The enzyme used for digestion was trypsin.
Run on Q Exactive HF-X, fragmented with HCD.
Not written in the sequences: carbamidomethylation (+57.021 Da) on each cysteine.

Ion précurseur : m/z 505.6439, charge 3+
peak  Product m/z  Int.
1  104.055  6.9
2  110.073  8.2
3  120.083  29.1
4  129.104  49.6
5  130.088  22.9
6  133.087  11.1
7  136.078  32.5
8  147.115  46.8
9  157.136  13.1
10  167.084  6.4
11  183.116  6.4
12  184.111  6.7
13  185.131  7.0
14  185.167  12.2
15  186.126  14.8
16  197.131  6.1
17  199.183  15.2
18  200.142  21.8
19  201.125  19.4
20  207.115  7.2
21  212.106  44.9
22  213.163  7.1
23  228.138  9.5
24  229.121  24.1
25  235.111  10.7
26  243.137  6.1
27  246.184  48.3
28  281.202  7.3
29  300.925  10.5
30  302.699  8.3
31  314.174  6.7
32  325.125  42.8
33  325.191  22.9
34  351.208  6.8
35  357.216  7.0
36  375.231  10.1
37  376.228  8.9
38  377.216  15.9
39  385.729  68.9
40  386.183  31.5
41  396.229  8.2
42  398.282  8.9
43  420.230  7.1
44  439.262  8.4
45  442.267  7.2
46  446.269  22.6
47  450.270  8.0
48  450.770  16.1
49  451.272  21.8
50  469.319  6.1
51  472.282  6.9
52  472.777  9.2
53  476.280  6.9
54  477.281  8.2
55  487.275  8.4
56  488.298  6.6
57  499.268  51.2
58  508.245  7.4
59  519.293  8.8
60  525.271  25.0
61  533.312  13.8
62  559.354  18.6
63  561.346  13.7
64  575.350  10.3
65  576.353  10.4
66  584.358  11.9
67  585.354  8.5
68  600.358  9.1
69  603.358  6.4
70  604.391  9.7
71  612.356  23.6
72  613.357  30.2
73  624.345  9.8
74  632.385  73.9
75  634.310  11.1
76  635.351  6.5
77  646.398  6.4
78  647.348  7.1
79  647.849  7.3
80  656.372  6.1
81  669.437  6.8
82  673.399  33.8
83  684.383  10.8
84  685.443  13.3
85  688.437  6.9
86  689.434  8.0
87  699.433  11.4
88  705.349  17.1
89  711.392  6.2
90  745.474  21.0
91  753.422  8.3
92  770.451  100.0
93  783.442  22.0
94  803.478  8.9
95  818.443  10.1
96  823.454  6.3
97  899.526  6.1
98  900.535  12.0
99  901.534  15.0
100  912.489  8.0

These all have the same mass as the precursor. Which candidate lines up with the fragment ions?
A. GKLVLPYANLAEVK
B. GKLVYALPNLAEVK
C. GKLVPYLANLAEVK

GKLVYALPNLAEVK, listed as B. For the b and y ions, the match counts are 8 for A, 14 for B and 8 for C.

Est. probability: 99%
Fragment ions: 129.104 -> y1-H2O, 130.088 -> y1-NH3, 136.078 -> imm(Y), 147.115 -> y1, 186.126 -> b2, 246.184 -> y2, 281.202 -> b3-H2O, 314.174 -> LAE internal, 325.191 -> LPN internal, 357.216 -> y3-H2O, 375.231 -> y3, 376.228 -> LVY internal, 377.216 -> y7-NH3++, 385.729 -> y7++, 396.229 -> ALPN internal, 398.282 -> b4, 442.267 -> y8++, 446.269 -> y4, 525.271 -> PNLAE internal, 559.354 -> y5, 561.346 -> b5, 604.391 -> a6, 624.345 -> PNLAEV internal, 632.385 -> b6, 656.372 -> y6-NH3, 673.399 -> y6, 745.474 -> b7, 753.422 -> y7-NH3, 770.451 -> y7